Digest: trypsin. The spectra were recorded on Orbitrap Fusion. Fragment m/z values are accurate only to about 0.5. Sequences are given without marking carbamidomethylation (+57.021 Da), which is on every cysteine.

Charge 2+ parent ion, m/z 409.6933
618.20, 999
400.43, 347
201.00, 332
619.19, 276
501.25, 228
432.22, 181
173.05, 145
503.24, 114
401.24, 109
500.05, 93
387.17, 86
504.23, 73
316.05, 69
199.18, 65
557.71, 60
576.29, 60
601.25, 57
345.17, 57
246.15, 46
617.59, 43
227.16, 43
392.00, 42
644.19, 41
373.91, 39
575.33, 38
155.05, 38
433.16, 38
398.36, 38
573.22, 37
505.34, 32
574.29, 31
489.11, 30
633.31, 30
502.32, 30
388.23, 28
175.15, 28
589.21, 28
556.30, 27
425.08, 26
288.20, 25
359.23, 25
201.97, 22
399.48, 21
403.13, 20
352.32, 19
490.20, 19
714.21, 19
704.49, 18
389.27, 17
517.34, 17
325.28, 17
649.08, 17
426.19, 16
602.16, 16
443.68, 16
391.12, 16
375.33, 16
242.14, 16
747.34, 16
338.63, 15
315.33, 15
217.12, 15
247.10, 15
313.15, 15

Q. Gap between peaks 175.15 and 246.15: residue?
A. The observed gap, 71.00, agrees with the residue mass of alanine (A), 71.04.

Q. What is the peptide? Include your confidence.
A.
- AEDAWAR	near certain

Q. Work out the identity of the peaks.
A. [(173.05, "a2"), (175.15, "y1"), (201.00, "b2"), (246.15, "y2"), (316.05, "b3"), (387.17, "b4"), (388.23, "b4+i"), (400.43, "precursor-H2O(2+)"), (432.22, "y3"), (433.16, "y3+i"), (503.24, "y4"), (573.22, "b5"), (601.25, "y5-NH3"), (602.16, "y5-NH3+i"), (618.20, "y5"), (619.19, "y5+i"), (644.19, "b6")]